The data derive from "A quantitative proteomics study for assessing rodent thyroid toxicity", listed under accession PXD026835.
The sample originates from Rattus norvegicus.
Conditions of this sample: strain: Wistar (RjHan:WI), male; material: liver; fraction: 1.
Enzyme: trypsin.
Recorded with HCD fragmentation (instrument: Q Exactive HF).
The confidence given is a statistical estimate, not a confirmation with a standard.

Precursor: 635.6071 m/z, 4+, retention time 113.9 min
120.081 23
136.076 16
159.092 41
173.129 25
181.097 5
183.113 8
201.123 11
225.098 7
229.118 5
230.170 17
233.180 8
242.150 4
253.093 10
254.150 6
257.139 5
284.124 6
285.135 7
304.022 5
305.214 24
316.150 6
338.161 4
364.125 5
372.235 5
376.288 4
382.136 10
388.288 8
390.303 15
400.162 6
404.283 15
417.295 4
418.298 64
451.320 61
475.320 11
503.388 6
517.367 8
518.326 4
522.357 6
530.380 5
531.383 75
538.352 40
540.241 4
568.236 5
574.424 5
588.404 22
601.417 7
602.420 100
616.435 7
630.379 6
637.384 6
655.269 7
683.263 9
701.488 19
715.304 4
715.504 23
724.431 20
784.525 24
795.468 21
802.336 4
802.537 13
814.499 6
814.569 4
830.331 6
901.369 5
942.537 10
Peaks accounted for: 451.320 = y1 +K[+304.2071]; 538.352 = y2 +S; 724.431 = y3 +W; 795.468 = y4 +A; 942.537 = y5 +F; 418.298 = b1 +[+304.2071]-L; 531.383 = b2 +I; 602.420 = b3 +A; 715.504 = b4 +L; 802.537 = b5 +S; 784.525 = b5-H2O; 390.303 = a1; 503.388 = a2; 574.424 = a3; 173.129 = internal LS-CO; 183.113 = internal LS-H2O; 201.123 = internal LS; 225.098 = internal DH-CO; 229.118 = internal ID; 253.093 = internal DH; 257.139 = internal HF-CO; 285.135 = internal HF; 316.150 = internal SID; 364.125 = internal EDH-H2O; 382.136 = internal EDH; 400.162 = internal DHF; 120.081 = imm. F; 159.092 = imm. W; 305.214 = intact tag
Match: [+304.2071]-LIALSIDSVEDHFAWSK[+304.2071]
Confidence in the match: secure
Modifications: a TMTpro tag on the N-terminus and a TMTpro tag on K17
Elemental formula: C105[13C]14H185N23[15N]4O33
Monoisotopic mass: 2538.3979 Da
Precursor error: +0.5 ppm
Explained intensity: 72%
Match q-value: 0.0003
From protein: Peroxiredoxin-6 (Prdx6, O35244)
Protein positions: 68-84
Precursor neutral mass: 2538.399 Da